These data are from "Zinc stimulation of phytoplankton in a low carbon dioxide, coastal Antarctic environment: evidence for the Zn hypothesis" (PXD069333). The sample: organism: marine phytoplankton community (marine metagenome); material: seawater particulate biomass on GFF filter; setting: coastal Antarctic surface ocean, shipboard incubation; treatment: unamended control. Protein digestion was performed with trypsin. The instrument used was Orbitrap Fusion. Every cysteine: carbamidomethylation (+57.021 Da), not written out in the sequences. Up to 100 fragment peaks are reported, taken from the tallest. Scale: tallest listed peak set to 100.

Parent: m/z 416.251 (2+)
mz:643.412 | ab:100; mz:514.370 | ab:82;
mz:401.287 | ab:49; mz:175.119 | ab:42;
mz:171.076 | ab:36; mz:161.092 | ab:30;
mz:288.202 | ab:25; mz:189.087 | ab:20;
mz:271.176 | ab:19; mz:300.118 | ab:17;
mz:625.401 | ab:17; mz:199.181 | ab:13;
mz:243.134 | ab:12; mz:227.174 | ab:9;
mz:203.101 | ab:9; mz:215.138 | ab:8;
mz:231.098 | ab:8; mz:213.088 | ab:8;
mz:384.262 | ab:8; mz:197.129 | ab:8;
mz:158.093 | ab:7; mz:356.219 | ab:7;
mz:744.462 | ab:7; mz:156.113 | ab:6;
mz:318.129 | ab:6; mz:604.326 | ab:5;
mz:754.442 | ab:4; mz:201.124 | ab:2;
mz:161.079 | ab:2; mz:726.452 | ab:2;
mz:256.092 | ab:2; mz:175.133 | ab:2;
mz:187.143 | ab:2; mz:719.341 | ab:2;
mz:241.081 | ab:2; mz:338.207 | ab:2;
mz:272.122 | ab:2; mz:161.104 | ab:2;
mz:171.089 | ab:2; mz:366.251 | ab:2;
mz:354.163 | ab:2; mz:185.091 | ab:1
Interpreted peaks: none
Peptide call: unknown
Observed mass: 830.487 Da